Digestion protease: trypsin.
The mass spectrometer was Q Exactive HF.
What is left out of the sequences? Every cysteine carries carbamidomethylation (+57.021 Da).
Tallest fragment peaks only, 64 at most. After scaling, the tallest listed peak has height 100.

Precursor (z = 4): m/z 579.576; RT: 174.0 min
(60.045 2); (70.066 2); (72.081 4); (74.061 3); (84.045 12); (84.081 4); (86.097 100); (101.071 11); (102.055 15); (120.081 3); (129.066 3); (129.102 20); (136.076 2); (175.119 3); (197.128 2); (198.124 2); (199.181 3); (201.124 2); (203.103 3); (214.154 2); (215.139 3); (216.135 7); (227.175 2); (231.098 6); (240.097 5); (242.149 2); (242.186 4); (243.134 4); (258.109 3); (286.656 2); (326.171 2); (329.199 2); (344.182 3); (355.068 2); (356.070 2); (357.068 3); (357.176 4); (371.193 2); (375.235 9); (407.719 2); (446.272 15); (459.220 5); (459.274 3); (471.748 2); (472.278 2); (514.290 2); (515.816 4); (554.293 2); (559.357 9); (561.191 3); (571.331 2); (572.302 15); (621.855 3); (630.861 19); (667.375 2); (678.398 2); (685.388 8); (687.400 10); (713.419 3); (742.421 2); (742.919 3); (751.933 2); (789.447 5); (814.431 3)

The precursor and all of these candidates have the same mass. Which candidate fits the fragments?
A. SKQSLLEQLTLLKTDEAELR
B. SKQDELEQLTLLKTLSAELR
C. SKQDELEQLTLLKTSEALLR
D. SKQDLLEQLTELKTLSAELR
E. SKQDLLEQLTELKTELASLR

E, namely SKQDLLEQLTELKTELASLR. The number of matched b and y ions is 4 for A, 6 for B, 7 for C, 14 for D and 17 for E.

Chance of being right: 99%
Peak assignments:
60.045	a1
74.061	Imm-T
84.045	Imm-E-H2O
84.081	Imm-K-NH3
86.097	Imm-L/I
101.071	Imm-Q
102.055	Imm-E
175.119	y1
197.128	internal LT-H2O
198.124	b2-H2O
199.181	internal LL-CO
201.124	internal SL
203.103	internal TE-CO
214.154	internal QL-CO
215.139	internal LT
216.135	b2
227.175	internal LL
231.098	internal TE
240.097	internal EQ-H2O
242.149	internal QL
242.186	internal LK
243.134	internal LE
258.109	internal EQ
286.656	b5++
326.171	internal LTE-H2O
344.182	internal LTE
357.176	internal QDL
371.193	internal LEQ
375.235	y3
407.719	b7++
446.272	y4
459.220	b4
459.274	y8++
471.748	b8++
472.278	internal TELK
515.816	y9++
554.293	b5-H2O
559.357	y5
571.331	y10-H2O++
572.302	b5
621.855	y11-H2O++
630.861	y11++
667.375	b6-H2O
678.398	y12-H2O++
685.388	b6
687.400	y12++
742.421	y13-H2O++
742.919	y13-NH3++
789.447	y7
814.431	b7